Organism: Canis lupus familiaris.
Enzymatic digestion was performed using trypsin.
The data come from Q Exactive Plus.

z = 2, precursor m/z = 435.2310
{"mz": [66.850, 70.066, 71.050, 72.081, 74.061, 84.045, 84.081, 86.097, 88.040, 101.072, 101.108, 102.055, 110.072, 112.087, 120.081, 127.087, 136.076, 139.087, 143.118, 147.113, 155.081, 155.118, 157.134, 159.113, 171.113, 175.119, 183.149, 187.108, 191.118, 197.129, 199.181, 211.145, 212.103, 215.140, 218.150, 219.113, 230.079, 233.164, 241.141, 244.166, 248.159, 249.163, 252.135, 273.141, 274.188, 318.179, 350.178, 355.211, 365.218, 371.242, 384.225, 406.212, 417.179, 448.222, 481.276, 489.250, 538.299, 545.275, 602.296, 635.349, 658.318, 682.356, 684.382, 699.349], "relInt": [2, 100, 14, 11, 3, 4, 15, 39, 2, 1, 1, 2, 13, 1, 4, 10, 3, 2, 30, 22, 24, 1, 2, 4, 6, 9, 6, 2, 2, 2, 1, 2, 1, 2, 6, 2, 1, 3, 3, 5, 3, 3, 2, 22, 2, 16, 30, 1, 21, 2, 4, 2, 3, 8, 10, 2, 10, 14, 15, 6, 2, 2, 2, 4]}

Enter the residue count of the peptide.
9 residues long.

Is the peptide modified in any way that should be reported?
Yes. Mods: oxidation on M8.

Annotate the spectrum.
ion	m/z
y1 +K	147.113
y4 +PGM(+15.99)	448.222
y5 +P	545.275
y5++	273.141
y6 +G	602.296
y7 +P	699.349
y7++	350.178
b2 +GL	171.113
y4-CH4SO	384.225
y5-CH4SO	481.276
y5-CH4SO++	241.141
y6-CH4SO	538.299
y7-CH4SO	635.349
y7-CH4SO++	318.179
a2	143.118
int. PG-CO	127.087
int. PG	155.081
int. LP-CO	183.149
int. LP	211.145
int. PGP	252.135
int. LPGP	365.218
int. PGPPG	406.212
Imm-P	70.066
Imm-K-NH3	84.081
Imm-L/I	86.097
Imm-K	101.108

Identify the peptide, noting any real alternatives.
1. GLPGPPGM(+15.99)K [0.95]